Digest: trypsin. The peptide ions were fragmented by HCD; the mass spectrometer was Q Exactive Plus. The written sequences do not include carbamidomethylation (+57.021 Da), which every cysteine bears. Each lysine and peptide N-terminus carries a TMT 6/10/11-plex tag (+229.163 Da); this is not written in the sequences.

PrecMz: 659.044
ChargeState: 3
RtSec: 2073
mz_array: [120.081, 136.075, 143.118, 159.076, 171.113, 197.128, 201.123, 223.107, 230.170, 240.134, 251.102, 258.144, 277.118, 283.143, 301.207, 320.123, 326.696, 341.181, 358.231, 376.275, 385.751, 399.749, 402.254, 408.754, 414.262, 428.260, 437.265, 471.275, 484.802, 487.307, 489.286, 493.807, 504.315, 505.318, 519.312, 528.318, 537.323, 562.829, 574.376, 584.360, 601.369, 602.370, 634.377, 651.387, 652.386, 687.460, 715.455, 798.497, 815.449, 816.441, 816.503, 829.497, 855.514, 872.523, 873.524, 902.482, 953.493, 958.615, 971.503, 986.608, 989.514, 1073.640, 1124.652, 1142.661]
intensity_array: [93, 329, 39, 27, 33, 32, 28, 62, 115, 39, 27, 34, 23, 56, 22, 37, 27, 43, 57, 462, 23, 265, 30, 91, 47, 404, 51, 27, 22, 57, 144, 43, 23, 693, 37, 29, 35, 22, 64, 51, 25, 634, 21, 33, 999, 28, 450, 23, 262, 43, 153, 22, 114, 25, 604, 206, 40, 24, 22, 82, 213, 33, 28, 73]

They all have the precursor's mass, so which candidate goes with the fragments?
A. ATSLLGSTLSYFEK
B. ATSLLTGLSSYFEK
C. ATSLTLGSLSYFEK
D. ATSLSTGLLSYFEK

B - ATSLLTGLSSYFEK. Matched fragment ions of the b and y series: 12 for A, 16 for B, 13 for C and 11 for D.

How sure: high
Interpreted peaks: 120.081 (immonium F), 136.075 (immonium Y), 143.118 (internal-GL-CO), 159.076 (internal-TG), 171.113 (internal-GL), 201.123 (internal-SL), 223.107 (internal-SY-CO), 230.170 (cleaved tag), 240.134 (internal-GLS-H2O), 251.102 (internal-SY), 258.144 (internal-GLS), 277.118 (internal-FE), 301.207 (b1), 326.696 (y3 2+), 376.275 (y1), 402.254 (b2), 471.275 (b3-H2O), 487.307 (y2-H2O), 489.286 (b3), 505.318 (y2), 574.376 (a4), 584.360 (b4-H2O), 602.370 (b4), 634.377 (y3-H2O), 652.386 (y3), 687.460 (a5), 715.455 (b5), 798.497 (b6-H2O), 815.449 (y4), 816.503 (b6), 855.514 (b7-H2O), 873.524 (b7), 902.482 (y5), 958.615 (a8), 971.503 (y6-H2O), 986.608 (b8), 989.514 (y6), 1073.640 (b9), 1142.661 (b10-H2O)